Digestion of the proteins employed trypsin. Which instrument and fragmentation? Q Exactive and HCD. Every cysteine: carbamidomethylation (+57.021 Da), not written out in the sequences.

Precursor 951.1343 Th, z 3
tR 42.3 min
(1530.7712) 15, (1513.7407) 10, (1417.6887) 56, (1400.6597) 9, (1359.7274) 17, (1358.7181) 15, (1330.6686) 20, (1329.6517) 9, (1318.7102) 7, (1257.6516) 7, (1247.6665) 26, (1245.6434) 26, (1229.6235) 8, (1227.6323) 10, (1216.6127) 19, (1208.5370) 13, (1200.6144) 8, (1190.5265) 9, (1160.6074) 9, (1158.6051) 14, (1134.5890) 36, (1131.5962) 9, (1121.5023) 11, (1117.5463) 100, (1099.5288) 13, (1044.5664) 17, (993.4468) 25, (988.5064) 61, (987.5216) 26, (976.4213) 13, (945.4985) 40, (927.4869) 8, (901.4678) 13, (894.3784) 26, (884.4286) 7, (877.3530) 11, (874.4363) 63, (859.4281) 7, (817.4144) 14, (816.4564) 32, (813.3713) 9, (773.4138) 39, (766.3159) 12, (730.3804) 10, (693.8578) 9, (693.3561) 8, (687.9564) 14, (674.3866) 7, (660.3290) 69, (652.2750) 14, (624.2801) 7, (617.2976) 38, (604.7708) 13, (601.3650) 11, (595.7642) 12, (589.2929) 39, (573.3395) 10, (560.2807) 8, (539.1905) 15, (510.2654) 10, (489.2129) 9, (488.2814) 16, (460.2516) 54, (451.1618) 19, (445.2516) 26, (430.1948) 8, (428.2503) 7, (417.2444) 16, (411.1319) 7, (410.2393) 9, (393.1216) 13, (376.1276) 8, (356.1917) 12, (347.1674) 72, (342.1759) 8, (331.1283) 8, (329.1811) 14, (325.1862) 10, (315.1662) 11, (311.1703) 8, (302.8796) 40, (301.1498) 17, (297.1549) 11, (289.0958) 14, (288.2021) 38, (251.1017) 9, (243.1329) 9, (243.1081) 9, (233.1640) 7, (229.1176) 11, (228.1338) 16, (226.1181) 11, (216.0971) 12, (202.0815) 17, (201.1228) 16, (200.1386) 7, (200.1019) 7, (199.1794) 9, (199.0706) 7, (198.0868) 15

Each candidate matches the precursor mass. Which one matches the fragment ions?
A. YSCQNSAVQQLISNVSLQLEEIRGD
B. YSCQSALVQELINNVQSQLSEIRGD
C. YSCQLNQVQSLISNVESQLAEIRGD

Choose C, YSCQLNQVQSLISNVESQLAEIRGD.

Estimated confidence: 99%
Peak labels:
y3	347.1674
y4	460.2516
y5	589.2929
y6	660.3290
y7	773.4138
y8	901.4678
y9	988.5064
y10	1117.5463
y11	1216.6127
y12	1330.6686
y13	1417.6887
y14	1530.7712
b2	251.1017
b3	411.1319
b4	539.1905
b5	652.2750
b6	766.3159
b7	894.3784
b8	993.4468
b9	1121.5023
b10	1208.5370
y10-H2O	1099.5288
y13-NH3	1400.6597
y14-NH3	1513.7407
b3-H2O	393.1216
b7-NH3	877.3530
b8-NH3	976.4213
b10-H2O	1190.5265
a5	624.2801
int. QS-H2O	198.0868
int. LN-CO	200.1386
int. SL	201.1228
int. SN	202.0815
int. QS	216.0971
int. LN	228.1338
int. VE	229.1176
int. NQ	243.1081
int. EI	243.1329
int. CQ	289.0958
int. VQS-H2O	297.1549
int. SNV	301.1498
int. QSL-H2O	311.1703
int. VQS	315.1662
int. QSL	329.1811
int. NQV	342.1759
int. QLN	356.1917
int. SCQ	376.1276
int. VQSL	428.2503
int. SNVE	430.1948
int. SCQL	489.2129